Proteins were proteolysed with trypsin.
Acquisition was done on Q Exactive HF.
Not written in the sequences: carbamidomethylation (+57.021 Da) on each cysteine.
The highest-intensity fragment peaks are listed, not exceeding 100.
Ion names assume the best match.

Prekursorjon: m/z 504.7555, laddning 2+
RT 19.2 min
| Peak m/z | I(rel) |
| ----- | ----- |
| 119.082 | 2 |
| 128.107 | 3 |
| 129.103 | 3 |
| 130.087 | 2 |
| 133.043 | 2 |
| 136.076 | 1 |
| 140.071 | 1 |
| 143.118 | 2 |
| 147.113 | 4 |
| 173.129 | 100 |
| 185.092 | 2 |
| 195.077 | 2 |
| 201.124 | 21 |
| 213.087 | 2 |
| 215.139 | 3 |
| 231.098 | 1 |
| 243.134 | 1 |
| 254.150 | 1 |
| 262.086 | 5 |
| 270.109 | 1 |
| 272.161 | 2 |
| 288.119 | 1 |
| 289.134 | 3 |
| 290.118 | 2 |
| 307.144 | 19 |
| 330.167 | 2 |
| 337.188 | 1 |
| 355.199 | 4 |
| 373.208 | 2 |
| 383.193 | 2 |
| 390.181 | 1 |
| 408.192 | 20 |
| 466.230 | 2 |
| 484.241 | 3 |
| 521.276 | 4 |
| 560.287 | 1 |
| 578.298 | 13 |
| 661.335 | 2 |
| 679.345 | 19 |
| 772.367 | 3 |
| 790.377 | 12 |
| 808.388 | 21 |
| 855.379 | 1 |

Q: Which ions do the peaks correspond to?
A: 147.113 is y1, 307.144 is y2, 408.192 is y3, 521.276 is y4, 578.298 is y5, 679.345 is y6, 808.388 is y7, 201.124 is b2, 330.167 is b3, 129.103 is y1-H2O, 130.087 is y1-NH3, 289.134 is y2-H2O, 290.118 is y2-NH3, 390.181 is y3-H2O, 560.287 is y5-H2O, 661.335 is y6-H2O, 790.377 is y7-H2O, 173.129 is a2, 213.087 is internal ET-H2O, 215.139 is internal LT, 231.098 is internal ET, 243.134 is internal LE, 254.150 is internal TGL-H2O, 262.086 is internal TC, 270.109 is internal ETG-H2O, 272.161 is internal TGL, 288.119 is internal ETG, 373.208 is internal TGLT, 133.043 is imm(C(cam))

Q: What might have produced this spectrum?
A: {"SLETGLTCK": "almost certain, 99%"}